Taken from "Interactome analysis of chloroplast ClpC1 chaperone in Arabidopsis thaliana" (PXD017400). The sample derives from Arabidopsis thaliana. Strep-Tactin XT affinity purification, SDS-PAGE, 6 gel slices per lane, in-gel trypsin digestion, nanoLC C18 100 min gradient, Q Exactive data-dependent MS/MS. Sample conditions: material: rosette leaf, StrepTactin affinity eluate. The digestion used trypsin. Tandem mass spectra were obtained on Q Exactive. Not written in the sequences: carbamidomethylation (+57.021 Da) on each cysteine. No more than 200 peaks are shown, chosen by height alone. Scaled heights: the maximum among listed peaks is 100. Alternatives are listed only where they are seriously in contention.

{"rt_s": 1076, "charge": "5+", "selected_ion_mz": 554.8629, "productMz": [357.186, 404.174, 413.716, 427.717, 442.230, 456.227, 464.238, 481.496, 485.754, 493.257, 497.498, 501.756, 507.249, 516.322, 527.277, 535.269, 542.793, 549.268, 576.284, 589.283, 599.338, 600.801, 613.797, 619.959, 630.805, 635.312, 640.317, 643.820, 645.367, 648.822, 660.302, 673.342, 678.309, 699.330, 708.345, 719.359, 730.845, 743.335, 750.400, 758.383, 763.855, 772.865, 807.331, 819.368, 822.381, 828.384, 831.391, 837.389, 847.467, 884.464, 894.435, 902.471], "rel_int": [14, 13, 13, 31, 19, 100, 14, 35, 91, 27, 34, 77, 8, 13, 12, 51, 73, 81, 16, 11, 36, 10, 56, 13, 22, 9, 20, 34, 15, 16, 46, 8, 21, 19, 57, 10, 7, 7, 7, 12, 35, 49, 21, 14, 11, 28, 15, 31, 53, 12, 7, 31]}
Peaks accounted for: 750.40 [y5], 847.47 [y6 +P], 643.82 [y10(2+)], 708.35 [y11(2+) +E], 772.87 [y12(2+) +E], 837.39 [y13(2+) +E], 427.72 [b9(2+)], 456.23 [b10(2+) +G], 549.27 [b11(2+) +W], 613.80 [b12(2+) +E], 678.31 [b13(2+) +E], 635.31 [y10-NH3(2+)], 763.86 [y12-H2O(2+)], 828.38 [y13-H2O(2+)]
Best match: RRPGGGSGEGWEEESTNHPYHFRK
Est. probability: 90%
Molecular formula: C119H172N40O38; Calculated monoisotopic mass: 2769.2756 Da; Mass error: +0.9 ppm; Explained intensity: 40%; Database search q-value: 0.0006; Stretches of unproven order: R1-E9, S15-H18, Y20-K24